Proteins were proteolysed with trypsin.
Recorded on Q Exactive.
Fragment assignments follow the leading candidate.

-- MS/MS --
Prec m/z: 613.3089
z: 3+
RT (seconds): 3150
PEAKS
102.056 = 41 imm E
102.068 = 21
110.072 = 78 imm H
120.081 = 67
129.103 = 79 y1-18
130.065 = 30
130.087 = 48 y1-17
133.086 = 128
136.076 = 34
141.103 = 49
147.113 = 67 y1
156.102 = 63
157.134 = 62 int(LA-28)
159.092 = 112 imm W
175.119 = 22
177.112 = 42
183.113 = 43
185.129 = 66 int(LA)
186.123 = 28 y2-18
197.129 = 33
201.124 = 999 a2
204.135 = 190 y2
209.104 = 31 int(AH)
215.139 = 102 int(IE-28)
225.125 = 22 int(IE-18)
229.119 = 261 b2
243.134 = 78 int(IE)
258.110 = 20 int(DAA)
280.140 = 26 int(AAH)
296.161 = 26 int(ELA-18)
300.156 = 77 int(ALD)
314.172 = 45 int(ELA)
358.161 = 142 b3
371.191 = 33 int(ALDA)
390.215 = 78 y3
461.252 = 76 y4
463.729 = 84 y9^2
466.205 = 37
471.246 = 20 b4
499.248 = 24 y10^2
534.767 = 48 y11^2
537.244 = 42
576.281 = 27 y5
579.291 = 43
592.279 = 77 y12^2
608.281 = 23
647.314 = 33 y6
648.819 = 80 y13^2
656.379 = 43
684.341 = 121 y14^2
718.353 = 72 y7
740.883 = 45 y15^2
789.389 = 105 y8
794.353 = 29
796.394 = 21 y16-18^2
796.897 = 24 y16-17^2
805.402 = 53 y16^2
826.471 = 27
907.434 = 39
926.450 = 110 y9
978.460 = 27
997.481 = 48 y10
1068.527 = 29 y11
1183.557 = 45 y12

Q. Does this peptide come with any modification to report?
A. No.

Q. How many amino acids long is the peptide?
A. The peptide has 18 residues.

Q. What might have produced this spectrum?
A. DIELALDAAHAAADAWGK (confident)

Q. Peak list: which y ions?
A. y1, y2, y3, y4, y5, y6, y7, y8, y9, y10, y11, y12, y13, y14, y15 and y16.

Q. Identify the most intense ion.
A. That's a2 at m/z 201.124, in other words the first 2 residues (DI), charge 1+, minus CO.

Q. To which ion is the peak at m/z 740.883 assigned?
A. The peak at m/z 740.883 is assigned to y15^2, which represents the last 15 residues (LALDAAHAAADAWGK), charge 2+.

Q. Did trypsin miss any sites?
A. None present.